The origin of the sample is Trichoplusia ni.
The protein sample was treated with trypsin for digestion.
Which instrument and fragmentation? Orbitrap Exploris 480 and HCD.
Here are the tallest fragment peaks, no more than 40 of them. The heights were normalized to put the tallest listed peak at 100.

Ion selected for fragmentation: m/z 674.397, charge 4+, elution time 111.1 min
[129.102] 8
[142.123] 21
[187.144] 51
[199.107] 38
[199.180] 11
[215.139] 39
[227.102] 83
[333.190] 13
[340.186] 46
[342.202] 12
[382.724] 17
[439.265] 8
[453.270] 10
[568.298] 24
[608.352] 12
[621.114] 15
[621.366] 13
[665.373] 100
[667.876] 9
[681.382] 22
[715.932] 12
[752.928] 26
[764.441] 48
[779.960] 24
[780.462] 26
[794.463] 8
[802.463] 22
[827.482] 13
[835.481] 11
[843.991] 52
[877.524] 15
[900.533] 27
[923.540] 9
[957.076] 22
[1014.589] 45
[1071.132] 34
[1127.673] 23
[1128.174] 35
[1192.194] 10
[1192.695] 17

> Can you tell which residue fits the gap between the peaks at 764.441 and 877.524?
The interval measures 113.083 and matches leucine or isoleucine (L/I), residue mass 113.084.

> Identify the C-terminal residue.
Lysine, written K.

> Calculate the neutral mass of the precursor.
The m/z less the proton mass (1.00728), all multiplied by 4, is 2693.559 Da.

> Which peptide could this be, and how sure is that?
ITPEIIDLIQQQRLGVLVGGTRFK
Estimated confidence: near certain

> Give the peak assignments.
y5 608.352
y6 665.373
y6(2+) 333.190
y7 764.441
y7(2+) 382.724
y8 877.524
y8(2+) 439.265
y13(2+) 715.932
y14(2+) 779.960
y15(2+) 843.991
y16(2+) 900.533
y17(2+) 957.076
y18(2+) 1014.589
y19(2+) 1071.132
y20(2+) 1127.673
y21(2+) 1192.194
y22(3+) 827.482
b2 215.139
y1-H2O 129.102
y15-NH3(2+) 835.481
b22-NH3(2+) 1192.695
a2 187.144
internal-TP 199.107
internal-PE 227.102
internal-PEI 340.186
internal-IID 342.202
internal-PEII 453.270
internal-PEIID 568.298
internal-PEIIDL 681.382
y14(2+) iso1 780.462
y20(2+) iso1 1128.174

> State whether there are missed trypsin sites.
The chain stayed uncut after R13 and R22, which makes 2.

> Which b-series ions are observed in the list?
b2.

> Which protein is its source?
Engulfment and cell motility protein 1 (LOC113497273, A0A7E5VW33), residues 556 to 579.